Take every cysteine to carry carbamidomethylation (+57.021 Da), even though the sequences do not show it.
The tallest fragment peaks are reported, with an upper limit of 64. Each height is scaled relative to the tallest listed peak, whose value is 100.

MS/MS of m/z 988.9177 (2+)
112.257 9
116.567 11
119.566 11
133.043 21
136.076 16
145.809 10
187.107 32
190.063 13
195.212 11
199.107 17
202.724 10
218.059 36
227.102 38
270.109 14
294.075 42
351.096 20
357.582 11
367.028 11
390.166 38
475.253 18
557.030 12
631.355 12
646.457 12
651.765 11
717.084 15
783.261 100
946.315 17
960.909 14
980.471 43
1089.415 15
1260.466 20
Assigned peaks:
ion	m/z
y2	294.075
y3	351.096
y7	783.261
y8	946.315
y11	1260.466
a2	187.107
PGD internal	270.109
PEY internal	390.166
imm(C(cam))	133.043
imm(Y)	136.076
Top hit: DVPEYLKGEYPGDYGCD - 80%
Observed mass: 1975.821 Da

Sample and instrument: Species of origin: Physcomitrium patens. Sample conditions: material: protonema; treatment: low light; mixed genotypes: wild type background (plastid roGFP2 sensor line) and gr1 knockout. Protease used: trypsin. Mass spectrometer Q Exactive, fragmentation HCD.